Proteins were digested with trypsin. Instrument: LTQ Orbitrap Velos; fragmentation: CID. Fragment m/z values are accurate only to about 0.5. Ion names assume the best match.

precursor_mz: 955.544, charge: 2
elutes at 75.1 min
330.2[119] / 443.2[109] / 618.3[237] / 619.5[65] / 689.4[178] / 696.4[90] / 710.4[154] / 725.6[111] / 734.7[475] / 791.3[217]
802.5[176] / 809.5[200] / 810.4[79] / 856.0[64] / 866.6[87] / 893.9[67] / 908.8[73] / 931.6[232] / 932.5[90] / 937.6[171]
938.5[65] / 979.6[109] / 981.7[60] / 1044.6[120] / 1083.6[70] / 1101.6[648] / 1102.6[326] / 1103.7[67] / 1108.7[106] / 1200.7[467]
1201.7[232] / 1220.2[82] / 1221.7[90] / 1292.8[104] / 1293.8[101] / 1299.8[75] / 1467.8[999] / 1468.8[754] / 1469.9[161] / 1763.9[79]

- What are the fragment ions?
  1467.8 y14
1468.8 y14 13C
1101.6 y10
734.7 y14++
1200.7 y11
1102.6 y10 13C
618.3 y5
931.6 y8
1201.7 y11 13C
791.3 y15++
809.5 b8
689.4 y6
802.5 y7
710.4 b7
1044.6 y9
330.2 b3
725.6 y14-H2O++
443.2 b4
979.6 b10
1108.7 b11
1292.8 b13
1293.8 b13 13C
932.5 y8 13C
1221.7 b12
866.6 b9
810.4 b8 13C
1763.9 b17
1299.8 y12
1083.6 y10-H2O
619.5 y5 13C
856.0 y16++

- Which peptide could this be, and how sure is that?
  * SLEIPAVVGLEIATEQIK, 99%

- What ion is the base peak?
  The peak at m/z 1467.8 is y14: the last 14 residues (PAVVGLEIATEQIK), charge 1+.

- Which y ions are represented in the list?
  y5, y6, y7, y8, y9, y10, y11, y12, y14, y15 and y16.

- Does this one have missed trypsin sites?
  Zero missed sites.